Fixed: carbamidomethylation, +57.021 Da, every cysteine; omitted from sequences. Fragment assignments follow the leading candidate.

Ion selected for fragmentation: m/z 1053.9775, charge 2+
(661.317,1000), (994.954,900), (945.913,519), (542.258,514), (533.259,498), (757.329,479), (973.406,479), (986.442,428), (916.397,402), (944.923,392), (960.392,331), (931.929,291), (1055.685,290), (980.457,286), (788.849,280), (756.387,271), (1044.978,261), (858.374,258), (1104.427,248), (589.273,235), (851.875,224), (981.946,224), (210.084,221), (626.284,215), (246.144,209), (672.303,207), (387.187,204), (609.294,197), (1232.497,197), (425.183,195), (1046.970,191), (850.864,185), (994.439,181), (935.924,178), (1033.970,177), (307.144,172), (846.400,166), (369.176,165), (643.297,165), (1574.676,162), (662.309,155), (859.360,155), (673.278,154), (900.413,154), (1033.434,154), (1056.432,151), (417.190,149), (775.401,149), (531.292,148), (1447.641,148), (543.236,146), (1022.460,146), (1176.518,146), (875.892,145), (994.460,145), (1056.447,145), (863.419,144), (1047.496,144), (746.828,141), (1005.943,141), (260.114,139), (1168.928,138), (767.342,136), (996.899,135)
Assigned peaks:
| m/z | ion |
|---|---|
| 533.259 | y5+ |
| 661.317 | y6+ +Q |
| 981.946 | y18++ |
| 626.284 | b7+ |
| 757.329 | b8+ +M |
| 858.374 | b9+ +T |
| 973.406 | b10+ +D |
| 1104.427 | b11+ +M |
| 1232.497 | b12+ +Q |
| 1574.676 | b15+ +TIQ |
| 851.875 | b16++ +Q |
| 916.397 | b17++ +E |
| 944.923 | b18++ +G |
| 994.439 | b19++ +V |
| 387.187 | y4-H2O+ |
| 643.297 | y6-H2O+ |
| 756.387 | y7-H2O+ |
| 1044.978 | precursor-H2O++ |
Assignment: SGVSHSAMTDMQTIQQEGVT
Reliability: confident, 99%
Alternatives: none
Intensity explained: 37%
Cleavages seen: 13 of 19
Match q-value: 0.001
Precursor neutral mass: 2105.940 Da
Order taken from the database: S1-G2, V3-A7, T13-I14

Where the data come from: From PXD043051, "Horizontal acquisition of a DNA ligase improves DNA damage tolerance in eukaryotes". This one is from Adineta vaga. Sample conditions: material: whole animal soluble protein extract. The digesting enzyme was trypsin. Data were collected on timsTOF Pro.